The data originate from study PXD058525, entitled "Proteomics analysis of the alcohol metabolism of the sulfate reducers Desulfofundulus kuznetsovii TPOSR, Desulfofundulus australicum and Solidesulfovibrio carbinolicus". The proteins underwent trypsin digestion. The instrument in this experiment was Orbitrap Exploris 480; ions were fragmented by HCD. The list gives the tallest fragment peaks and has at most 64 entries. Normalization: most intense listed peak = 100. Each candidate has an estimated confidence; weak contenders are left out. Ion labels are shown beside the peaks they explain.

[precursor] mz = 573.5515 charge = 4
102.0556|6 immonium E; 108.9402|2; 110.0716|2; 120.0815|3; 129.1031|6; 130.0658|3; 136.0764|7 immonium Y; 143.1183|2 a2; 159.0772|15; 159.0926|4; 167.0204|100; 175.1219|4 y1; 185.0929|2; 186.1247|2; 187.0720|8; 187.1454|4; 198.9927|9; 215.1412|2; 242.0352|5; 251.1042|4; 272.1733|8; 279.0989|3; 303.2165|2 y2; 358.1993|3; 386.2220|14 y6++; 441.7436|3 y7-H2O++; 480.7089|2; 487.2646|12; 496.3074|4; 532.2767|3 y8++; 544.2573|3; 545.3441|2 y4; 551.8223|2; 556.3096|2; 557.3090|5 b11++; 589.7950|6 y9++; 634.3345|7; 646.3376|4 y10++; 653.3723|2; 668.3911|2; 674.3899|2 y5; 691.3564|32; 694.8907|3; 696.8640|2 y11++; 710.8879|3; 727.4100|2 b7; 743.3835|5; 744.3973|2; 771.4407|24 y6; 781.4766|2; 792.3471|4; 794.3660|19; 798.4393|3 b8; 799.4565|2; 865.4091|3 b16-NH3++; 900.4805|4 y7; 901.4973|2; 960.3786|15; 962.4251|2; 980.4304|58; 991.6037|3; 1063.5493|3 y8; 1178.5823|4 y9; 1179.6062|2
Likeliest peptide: LGKIEEGATTLDYEPEEIKR [99%]
Modified residues: none
Formula: C100H163N25O36
Calculated monoisotopic mass: 2290.1693 Da
Cleavages seen: 12 of 19
Precursor neutral mass: 2290.177 Da
Residues the ladder does not order: L1-G7, E17-I18